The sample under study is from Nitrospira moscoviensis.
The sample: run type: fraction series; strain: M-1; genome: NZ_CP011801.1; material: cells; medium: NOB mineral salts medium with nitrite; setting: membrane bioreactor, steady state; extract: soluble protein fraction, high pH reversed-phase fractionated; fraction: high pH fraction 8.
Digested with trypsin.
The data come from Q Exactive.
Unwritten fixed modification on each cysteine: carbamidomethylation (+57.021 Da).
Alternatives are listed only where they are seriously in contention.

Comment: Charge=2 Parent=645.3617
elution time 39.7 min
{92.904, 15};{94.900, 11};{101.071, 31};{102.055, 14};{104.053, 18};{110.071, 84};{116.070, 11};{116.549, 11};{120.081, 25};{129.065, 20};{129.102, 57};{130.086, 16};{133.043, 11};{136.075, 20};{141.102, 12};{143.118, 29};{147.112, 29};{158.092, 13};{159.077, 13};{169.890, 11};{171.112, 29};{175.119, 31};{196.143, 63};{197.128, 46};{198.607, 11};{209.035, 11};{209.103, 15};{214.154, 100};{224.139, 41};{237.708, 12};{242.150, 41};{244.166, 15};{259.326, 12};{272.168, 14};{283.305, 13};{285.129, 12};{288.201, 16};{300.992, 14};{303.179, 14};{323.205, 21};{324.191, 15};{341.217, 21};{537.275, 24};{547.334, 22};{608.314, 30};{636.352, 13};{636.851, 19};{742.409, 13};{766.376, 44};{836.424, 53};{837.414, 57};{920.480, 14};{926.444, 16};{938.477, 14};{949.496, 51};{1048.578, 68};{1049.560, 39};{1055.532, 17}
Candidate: QIVLSSDRFPK
Estimated confidence: firm
Molecular formula: C58H96N16O17 | Calculated mass: 1288.7139 Da | Precursor mass error: -3.9 ppm | Share of listed intensity explained: 42% | Bond coverage: 6 of 10 | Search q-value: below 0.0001 | Source protein: Chromosomal replication initiator protein DnaA (dnaA, A0A0K2G696) | Residues: 242-252 | Protein's organism: Nitrospira moscoviensis | Precursor neutral mass: 1288.709 Da | Residues the ladder does not order: Q1-I2, S5-D7, R8-F9
Explained peaks: 147.112 -> y1, 244.166 -> y2, 547.334 -> y4, 836.424 -> y7, 949.496 -> y8, 1048.578 -> y9, 242.150 -> b2, 341.217 -> b3, 129.102 -> y1-H2O, 130.086 -> y1-NH3, 224.139 -> b2-H2O, 323.205 -> b3-H2O, 324.191 -> b3-NH3, 101.071 -> a1, 214.154 -> a2, 636.352 -> p-H2O 2+, 636.851 -> p-NH3 2+, 120.081 -> immonium F